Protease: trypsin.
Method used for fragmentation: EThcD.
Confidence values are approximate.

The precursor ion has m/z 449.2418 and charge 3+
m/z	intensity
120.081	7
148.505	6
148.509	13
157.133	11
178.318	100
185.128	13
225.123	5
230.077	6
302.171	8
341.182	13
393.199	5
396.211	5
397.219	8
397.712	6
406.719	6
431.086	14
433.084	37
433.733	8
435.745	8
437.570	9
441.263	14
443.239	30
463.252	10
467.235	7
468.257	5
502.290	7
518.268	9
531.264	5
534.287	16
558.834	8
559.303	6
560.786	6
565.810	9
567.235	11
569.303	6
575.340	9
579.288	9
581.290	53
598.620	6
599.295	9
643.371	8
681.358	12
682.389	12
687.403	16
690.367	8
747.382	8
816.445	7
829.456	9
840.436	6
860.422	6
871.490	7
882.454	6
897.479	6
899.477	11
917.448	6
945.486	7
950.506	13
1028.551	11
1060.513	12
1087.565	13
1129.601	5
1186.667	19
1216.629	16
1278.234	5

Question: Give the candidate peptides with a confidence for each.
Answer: ELHATLFAQTSK (confidence 99%)

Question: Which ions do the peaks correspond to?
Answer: 120.081 imm. F | 225.123 b2-H2O | 341.182 y6^2+ | 396.211 c3-H | 397.219 c3 | 397.712 b7-H2O^2+ | 406.719 b7^2+ | 443.239 precursor-H2O^3+ | 463.252 y4 | 468.257 c4 | 518.268 z5 | 534.287 y5 | 569.303 c5 | 681.358 y6 | 682.389 c6 | 829.456 c7 | 950.506 z9 | 1028.551 c9 | 1087.565 z10 | 1129.601 c10 | 1216.629 c11